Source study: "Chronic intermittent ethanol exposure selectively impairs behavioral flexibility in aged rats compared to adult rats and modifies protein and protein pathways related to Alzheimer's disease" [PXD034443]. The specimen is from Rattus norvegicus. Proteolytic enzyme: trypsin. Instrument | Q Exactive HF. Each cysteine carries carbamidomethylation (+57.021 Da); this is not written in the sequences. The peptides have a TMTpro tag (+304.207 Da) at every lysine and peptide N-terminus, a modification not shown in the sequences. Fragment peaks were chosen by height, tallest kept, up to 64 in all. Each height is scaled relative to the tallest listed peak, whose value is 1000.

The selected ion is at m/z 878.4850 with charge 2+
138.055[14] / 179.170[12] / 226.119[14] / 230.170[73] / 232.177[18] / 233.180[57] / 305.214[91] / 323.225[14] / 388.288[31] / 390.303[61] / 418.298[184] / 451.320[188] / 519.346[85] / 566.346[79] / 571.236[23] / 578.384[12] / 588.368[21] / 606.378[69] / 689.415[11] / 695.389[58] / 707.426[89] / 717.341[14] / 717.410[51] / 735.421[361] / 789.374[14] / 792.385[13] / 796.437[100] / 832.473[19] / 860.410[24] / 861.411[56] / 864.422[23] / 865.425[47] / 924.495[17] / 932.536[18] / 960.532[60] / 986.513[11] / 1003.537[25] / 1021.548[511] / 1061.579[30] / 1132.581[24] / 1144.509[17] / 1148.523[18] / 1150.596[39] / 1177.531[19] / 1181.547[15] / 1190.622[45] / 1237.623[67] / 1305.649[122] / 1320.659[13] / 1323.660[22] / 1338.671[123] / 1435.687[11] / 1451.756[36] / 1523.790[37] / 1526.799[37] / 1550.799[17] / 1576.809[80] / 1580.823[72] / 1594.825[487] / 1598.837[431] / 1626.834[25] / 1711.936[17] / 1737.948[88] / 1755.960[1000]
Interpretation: LTSEPQTEDK (confidence 99%)
Elemental formula: C63[13C]14H128N14[15N]4O27; Intensity explained: 66%; Bonds covered: 9 of 9; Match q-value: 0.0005; Protein: Ataxin-10 (Atxn10, Q9ER24); Protein positions: 289-298; Species: Rattus norvegicus
Annotated peaks:
451.320,y1
566.346,y2
695.389,y3
796.437,y4
924.495,y5
1021.548,y6
1150.596,y7
1237.623,y8
1338.671,y9
418.298,b1
519.346,b2
606.378,b3
735.421,b4
832.473,b5
960.532,b6
1061.579,b7
1190.622,b8
1305.649,b9
1003.537,y6-H2O
1132.581,y7-H2O
1320.659,y9-H2O
588.368,b3-H2O
717.410,b4-H2O
390.303,a1
578.384,a3
707.426,a4
932.536,a6
1755.960,precursor
226.119,internal PQ
571.236,internal PQTED
305.214,cleaved tag